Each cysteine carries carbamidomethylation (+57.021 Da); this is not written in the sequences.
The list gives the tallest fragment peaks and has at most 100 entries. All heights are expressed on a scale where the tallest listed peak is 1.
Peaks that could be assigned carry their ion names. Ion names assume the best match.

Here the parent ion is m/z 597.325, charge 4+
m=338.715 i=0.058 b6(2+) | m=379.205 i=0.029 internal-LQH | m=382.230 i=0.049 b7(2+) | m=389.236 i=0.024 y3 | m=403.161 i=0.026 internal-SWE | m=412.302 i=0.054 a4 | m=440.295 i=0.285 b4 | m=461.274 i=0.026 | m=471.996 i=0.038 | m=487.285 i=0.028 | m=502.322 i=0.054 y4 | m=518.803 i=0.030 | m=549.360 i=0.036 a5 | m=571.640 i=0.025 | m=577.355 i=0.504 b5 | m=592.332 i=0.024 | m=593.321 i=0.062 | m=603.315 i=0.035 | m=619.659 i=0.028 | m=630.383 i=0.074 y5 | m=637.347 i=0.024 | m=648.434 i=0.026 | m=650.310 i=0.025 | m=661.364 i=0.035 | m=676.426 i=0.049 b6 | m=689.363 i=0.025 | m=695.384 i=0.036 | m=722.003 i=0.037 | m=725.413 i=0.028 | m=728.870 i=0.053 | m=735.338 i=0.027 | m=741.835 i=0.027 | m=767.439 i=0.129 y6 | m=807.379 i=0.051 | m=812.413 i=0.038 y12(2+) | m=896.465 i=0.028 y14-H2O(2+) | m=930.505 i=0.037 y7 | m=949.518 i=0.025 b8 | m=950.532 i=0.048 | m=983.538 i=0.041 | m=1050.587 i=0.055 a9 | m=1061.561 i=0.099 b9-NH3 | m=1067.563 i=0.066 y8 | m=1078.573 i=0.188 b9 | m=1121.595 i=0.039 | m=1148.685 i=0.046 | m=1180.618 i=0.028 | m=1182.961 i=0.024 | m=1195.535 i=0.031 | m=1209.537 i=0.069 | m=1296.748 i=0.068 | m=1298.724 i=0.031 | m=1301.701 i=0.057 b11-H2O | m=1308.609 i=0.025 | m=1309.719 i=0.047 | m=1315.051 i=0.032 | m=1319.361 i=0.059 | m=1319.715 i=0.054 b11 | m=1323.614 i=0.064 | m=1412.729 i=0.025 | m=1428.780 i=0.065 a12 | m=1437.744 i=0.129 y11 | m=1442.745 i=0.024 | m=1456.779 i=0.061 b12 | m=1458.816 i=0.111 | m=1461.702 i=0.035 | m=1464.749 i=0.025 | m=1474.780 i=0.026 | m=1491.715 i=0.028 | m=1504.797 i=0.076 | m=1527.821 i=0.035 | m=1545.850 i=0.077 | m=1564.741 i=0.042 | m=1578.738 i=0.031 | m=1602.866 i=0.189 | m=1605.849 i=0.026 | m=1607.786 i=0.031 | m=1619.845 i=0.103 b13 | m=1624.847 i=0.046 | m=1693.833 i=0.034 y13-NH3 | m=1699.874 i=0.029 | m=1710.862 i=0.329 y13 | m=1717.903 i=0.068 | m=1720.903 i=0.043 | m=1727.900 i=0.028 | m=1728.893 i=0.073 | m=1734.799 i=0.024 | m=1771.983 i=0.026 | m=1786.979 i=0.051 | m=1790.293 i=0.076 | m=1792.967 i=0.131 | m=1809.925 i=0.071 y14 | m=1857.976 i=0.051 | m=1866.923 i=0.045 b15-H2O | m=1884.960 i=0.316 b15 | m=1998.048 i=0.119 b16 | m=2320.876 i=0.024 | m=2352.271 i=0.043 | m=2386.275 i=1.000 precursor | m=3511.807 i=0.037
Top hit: RLVAHVSWELQHYHQLLEK [99%]
Modified residues: none
Chemical formula: C110H168N32O28
Cleavages seen: 12 of 18
Taxon: Mus musculus
Measured neutral mass: 2385.271 Da

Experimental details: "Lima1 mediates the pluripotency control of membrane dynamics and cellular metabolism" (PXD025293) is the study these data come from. Organism: Mus musculus. Sample details: treatment: proximity-dependent biotinylation of Lima1 interactors; extract: anti-biotin antibody enrichment of biotinylated peptides. Digestion: trypsin. The mass spectrometer used for acquisition was timsTOF Pro. Charge deconvolution was applied to those fragments whose charge was readable.